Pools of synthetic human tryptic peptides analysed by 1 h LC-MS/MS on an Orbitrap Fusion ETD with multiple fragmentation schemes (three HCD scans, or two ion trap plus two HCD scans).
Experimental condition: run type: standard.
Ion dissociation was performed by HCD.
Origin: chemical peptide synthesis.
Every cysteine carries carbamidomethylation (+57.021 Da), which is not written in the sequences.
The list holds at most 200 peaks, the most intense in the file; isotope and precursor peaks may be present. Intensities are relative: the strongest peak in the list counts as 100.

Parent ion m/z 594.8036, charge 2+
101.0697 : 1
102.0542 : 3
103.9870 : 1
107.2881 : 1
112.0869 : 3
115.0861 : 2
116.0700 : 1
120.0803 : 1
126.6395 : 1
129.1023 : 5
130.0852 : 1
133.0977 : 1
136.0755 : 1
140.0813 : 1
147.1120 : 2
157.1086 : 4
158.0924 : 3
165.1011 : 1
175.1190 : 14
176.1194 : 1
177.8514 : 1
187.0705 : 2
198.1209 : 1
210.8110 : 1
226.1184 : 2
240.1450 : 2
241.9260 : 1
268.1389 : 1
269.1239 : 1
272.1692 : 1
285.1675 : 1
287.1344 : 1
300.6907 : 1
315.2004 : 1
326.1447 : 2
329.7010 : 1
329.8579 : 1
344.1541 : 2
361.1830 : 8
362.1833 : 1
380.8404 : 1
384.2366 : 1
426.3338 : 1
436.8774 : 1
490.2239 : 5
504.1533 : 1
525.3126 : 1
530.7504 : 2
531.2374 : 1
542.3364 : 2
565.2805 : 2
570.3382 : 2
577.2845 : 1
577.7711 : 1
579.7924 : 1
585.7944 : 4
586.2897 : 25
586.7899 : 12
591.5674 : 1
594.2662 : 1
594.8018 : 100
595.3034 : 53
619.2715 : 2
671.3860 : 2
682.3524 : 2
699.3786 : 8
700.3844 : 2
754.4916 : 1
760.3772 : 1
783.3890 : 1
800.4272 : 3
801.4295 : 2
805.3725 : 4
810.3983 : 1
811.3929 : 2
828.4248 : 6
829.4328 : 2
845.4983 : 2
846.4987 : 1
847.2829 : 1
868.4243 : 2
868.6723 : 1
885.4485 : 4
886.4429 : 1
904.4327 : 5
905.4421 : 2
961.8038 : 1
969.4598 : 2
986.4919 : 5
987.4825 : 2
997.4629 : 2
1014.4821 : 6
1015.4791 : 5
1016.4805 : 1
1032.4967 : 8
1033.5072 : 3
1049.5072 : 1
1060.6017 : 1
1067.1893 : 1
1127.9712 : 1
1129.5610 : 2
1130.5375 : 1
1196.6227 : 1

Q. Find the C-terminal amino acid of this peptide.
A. Arginine, i.e. R.

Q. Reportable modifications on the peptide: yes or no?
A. No modification to report.

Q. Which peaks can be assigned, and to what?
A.
| m/z | ion |
|---|---|
| 101.0697 | imm Q |
| 102.0542 | imm E |
| 112.0869 | imm R-NH3 |
| 157.1086 | y(1)-H2O |
| 158.0924 | y(1)-NH3 |
| 175.1190 | y(1) |
| 187.0705 | int(EG) |
| 268.1389 | b(2)-NH3 |
| 285.1675 | b(2) |
| 287.1344 | y(2)-NH3 |
| 344.1541 | y(3)-NH3 |
| 361.1830 | y(3) |
| 362.1833 | y(3) 13C |
| 384.2366 | b(3) |
| 490.2239 | y(4) |
| 570.3382 | b(5) |
| 585.7944 | parent-H2O++ |
| 586.2897 | parent-NH3++ |
| 586.7899 | parent-NH3++ 13C |
| 594.8018 | parent++ |
| 595.3034 | parent++ 13C |
| 619.2715 | y(5) |
| 671.3860 | a(6) |
| 682.3524 | b(6)-NH3 |
| 699.3786 | b(6) |
| 700.3844 | b(6) 13C |
| 800.4272 | a(7) |
| 801.4295 | a(7) 13C |
| 805.3725 | y(7) |
| 810.3983 | b(7)-H2O |
| 811.3929 | b(7)-NH3 |
| 828.4248 | b(7) |
| 829.4328 | b(7) 13C |
| 868.4243 | b(8)-NH3 |
| 885.4485 | b(8) |
| 904.4327 | y(8) |
| 905.4421 | y(8) 13C |
| 986.4919 | a(9) |
| 997.4629 | b(9)-NH3 |
| 1014.4821 | b(9) |
| 1015.4791 | b(9) 13C |
| 1016.4805 | b(9) 13C2 |
| 1032.4967 | y(9) |
| 1033.5072 | y(9) 13C |

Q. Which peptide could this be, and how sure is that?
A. RQVSVEEGER (confident, 99%)